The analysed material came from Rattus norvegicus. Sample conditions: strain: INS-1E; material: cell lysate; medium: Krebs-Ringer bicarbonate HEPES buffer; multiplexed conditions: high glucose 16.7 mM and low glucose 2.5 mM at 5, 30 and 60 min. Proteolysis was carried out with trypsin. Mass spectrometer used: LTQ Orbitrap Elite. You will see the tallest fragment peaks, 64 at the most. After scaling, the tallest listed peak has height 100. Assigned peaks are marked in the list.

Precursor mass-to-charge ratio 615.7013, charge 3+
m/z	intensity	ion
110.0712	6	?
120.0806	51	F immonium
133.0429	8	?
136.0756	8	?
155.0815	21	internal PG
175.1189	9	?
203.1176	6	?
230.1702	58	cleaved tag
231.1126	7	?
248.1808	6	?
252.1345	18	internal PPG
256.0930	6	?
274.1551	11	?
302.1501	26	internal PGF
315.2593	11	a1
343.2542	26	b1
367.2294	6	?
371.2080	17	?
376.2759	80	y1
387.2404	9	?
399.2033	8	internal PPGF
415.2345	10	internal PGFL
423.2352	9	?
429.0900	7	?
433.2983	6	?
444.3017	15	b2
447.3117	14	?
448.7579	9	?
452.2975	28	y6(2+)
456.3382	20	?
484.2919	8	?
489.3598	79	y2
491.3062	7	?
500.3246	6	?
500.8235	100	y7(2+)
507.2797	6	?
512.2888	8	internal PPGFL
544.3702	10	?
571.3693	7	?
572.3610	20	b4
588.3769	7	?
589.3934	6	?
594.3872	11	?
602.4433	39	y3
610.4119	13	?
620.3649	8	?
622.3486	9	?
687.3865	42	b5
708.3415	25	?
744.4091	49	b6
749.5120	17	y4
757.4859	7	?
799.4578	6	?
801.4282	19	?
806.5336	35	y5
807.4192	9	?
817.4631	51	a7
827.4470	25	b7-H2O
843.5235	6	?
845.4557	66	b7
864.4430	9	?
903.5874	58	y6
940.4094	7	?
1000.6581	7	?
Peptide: (tmt)-LTGADGTPPGFLLK(tmt) (very strong, 99%)
PTMs: a TMT 6/10/11-plex tag on the N-terminus and a TMT 6/10/11-plex tag on K14; Chemical formula: C80[13C]8H143N17[15N]2O23; Matched intensity: 73%; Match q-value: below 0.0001; From protein: Mitochondrial 2-oxoglutarate/malate carrier protein (Slc25a11, P97700); Residues: 109-122; Species: Rattus norvegicus; Stretches of unproven order: G3-A4